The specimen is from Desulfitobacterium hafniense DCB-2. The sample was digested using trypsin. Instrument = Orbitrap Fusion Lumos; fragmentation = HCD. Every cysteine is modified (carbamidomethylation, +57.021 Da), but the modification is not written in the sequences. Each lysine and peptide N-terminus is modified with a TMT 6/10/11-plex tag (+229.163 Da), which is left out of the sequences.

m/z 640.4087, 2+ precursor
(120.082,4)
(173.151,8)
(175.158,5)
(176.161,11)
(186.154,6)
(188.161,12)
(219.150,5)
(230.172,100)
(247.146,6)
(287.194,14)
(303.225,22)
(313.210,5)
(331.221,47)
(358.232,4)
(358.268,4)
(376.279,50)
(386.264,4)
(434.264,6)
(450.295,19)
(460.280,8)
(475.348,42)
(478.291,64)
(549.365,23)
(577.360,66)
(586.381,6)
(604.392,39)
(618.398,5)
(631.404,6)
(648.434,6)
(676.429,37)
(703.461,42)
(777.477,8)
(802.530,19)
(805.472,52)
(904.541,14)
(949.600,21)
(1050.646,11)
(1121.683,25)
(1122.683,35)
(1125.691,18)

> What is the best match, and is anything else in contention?
  TFVVEVK	very strong, 99%

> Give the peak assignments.
376.279: y1 | 475.348: y2 | 604.392: y3 | 703.461: y4 | 802.530: y5 | 949.600: y6 | 331.221: b1 | 478.291: b2 | 577.360: b3 | 676.429: b4 | 805.472: b5 | 904.541: b6 | 358.268: y1-18 | 586.381: y3-18 | 460.280: b2-18 | 303.225: a1 | 450.295: a2 | 549.365: a3 | 648.434: a4 | 777.477: a5 | 631.404: p-18^2 | 219.150: FV-28 internal | 247.146: FV internal | 120.082: Imm-F | 230.172: cleaved tag